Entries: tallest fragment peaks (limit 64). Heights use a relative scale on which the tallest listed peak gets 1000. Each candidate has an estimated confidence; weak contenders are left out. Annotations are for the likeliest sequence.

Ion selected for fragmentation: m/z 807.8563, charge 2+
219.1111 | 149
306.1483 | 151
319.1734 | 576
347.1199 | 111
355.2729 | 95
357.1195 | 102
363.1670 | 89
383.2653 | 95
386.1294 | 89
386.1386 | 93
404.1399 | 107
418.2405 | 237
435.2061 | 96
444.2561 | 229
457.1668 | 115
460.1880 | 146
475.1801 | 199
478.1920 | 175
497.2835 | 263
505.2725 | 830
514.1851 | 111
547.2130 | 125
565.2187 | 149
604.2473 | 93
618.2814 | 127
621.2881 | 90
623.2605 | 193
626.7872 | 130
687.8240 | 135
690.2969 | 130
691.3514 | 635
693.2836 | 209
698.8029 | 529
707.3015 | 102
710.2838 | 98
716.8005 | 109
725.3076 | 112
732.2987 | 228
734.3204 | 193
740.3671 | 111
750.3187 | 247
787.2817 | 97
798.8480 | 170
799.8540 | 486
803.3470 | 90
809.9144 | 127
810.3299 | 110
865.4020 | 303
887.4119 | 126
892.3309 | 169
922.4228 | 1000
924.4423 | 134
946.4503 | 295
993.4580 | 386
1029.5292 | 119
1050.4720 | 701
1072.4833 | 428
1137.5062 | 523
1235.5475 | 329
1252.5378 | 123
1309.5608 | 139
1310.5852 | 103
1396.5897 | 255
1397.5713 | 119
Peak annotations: [(219.1111, "b2"), (306.1483, "b3"), (319.1734, "y3"), (347.1199, "internal SGDS"), (363.1670, "b4"), (418.2405, "y4"), (460.1880, "b5-H2O"), (478.1920, "b5"), (505.2725, "y5"), (547.2130, "b6-H2O"), (565.2187, "b6"), (604.2473, "b7-H2O"), (690.2969, "y14-NH3^2+"), (691.3514, "y6"), (693.2836, "b8"), (698.8029, "y14^2+"), (725.3076, "y15-H2O^2+"), (732.2987, "b9-H2O"), (734.3204, "y15^2+"), (750.3187, "b9"), (798.8480, "prec-H2O^2+"), (865.4020, "y7"), (922.4228, "y8"), (993.4580, "y9"), (1050.4720, "y10"), (1137.5062, "y11"), (1252.5378, "y12"), (1309.5608, "y13"), (1396.5897, "y14")]
Assignment: FASGDSGAGC(+71.04)WSVSGR
How sure: 0.99
Error: +5.4 ppm; Bonds covered: 13 of 15; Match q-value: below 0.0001; Protein match: Tripeptidyl-peptidase 1 (TPP1, O14773); Peptide ends: one end was not made by the enzyme

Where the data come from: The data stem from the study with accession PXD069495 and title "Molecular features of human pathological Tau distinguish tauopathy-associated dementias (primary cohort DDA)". The sample was obtained from Homo sapiens. Sample details: material: cerebral cortex; clinical group: chronic traumatic encephalopathy; extract: sarkosyl-insoluble fraction. Proteins were digested with trypsin. Data were collected on timsTOF Pro.